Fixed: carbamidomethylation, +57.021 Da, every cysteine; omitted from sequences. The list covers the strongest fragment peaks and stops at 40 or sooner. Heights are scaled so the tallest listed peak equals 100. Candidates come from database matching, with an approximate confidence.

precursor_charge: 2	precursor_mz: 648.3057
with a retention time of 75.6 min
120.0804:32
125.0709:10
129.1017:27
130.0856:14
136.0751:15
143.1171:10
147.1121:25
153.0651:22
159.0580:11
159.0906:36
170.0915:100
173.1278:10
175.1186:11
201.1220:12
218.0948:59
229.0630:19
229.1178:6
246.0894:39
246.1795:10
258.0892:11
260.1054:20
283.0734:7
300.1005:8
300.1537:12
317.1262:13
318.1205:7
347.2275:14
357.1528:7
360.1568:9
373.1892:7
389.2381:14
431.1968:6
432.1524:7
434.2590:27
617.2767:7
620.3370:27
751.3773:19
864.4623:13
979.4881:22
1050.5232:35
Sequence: NMADLMWSTVK
Est. probability: 99%
Monoisotopic mass: 1294.6050 Da | Precursor mass error: -6.3 ppm | Matched intensity: 62% | Bonds covered: 9 of 10 | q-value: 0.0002 | Measured neutral mass: 1294.597 Da | Residues the ladder does not order: N1-M2
Labelled peaks:
* 129.10 = y1-H2O
* 130.09 = y1-NH3
* 147.11 = y1
* 159.09 = imm(W)
* 173.13 = int. TV-CO
* 201.12 = int. TV
* 218.09 = a2
* 229.06 = b2-NH3
* 229.12 = int. DL
* 246.09 = b2
* 246.18 = y2
* 300.10 = b3-NH3
* 300.15 = int. ADL
* 317.13 = b3
* 347.23 = y3
* 360.16 = int. DLM
* 431.20 = int. MADL
* 432.15 = b4
* 434.26 = y4
* 620.34 = y5
* 751.38 = y6
* 864.46 = y7
* 979.49 = y8
* 1050.52 = y9

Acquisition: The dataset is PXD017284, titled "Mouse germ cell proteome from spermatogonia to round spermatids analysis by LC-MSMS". The material is from Mus musculus. The sample: material: male germ cells; fraction: fraction 4. The proteins underwent trypsin digestion. Instrument = Q Exactive HF; fragmentation = HCD.